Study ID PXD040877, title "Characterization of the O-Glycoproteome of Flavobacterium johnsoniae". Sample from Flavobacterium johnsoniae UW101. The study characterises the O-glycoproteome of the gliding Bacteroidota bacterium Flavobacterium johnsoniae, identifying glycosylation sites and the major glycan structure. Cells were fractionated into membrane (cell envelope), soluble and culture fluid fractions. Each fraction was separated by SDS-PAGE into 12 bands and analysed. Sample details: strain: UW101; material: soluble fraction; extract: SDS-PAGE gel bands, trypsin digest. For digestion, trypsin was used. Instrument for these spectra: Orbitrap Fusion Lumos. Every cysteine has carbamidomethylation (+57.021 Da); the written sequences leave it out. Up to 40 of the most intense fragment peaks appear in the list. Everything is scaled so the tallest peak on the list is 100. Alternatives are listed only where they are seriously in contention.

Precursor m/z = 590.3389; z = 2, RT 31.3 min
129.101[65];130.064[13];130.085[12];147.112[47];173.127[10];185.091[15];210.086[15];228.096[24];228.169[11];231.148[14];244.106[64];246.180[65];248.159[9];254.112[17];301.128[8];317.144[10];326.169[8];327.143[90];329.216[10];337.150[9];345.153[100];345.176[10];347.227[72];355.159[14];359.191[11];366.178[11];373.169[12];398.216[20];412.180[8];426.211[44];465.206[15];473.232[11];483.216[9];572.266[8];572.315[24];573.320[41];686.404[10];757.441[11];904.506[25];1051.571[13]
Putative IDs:
1) KFFALPVETK - 0.99
Modifications: none; Elemental formula: C58H90N12O14; Monoisotopic mass: 1178.6699 Da; Precursor mass error: -5.7 ppm; Matched intensity: 25%; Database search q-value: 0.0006; Protein match: 2OG-Fe(II) oxygenase (Fjoh_2839, A5FG14); Neutral mass: 1178.663 Da; Order taken from the database: P6-E8
Identified fragments: y1-H2O = 129.101 | y1 = 147.112 | y5 = 573.320 | y8 = 904.506 | y9 = 1051.571 | y1-NH3 = 130.085 | y7 = 757.441 | y3-H2O = 359.191 | y6 = 686.404 | y2 = 248.159